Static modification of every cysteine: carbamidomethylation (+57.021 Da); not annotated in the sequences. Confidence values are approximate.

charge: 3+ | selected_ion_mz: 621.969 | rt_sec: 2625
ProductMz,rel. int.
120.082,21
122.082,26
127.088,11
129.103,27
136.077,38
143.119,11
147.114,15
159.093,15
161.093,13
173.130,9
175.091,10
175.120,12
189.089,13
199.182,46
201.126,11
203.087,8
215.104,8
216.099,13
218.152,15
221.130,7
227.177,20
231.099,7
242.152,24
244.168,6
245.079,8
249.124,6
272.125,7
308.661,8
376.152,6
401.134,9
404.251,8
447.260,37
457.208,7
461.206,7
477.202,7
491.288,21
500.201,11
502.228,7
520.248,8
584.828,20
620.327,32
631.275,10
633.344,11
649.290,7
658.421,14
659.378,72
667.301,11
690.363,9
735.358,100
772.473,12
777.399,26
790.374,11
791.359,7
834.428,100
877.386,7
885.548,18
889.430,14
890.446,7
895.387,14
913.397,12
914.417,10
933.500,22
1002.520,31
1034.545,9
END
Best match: TSTFTEYTVVDESSVAK - almost certain, 99%
Modified residues: none | Theoretical neutral mass: 1862.8786 Da | Explained intensity: 47% | Protein match: All-trans-retinol dehydrogenase [NAD(+)] ADH7 (ADH7, P40394) | Precursor neutral mass: 1862.885 Da | Order not shown by the fragments: T1-S2, T3-E6, S14-V15
Peak annotations:
735.36	y_7
834.43	y_8
136.08	imm(Y)
620.33	y_6
129.10	y_1-18
933.50	y_9
120.08	imm(F)
491.29	y_5
147.11	y_1
218.15	y_2
161.09	a_2
189.09	b_2
913.40	b_8-18
201.13	y_2-17
667.30	b_6
1034.55	y_10
404.25	y_4
245.08	internal DE
215.10	internal VD
520.25	b_5-18
272.13	b_3-18
649.29	b_6-18
231.10	internal TE
221.13	internal TF-28
249.12	internal TF

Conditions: The sample material stems from Homo sapiens. Dissociation method: HCD.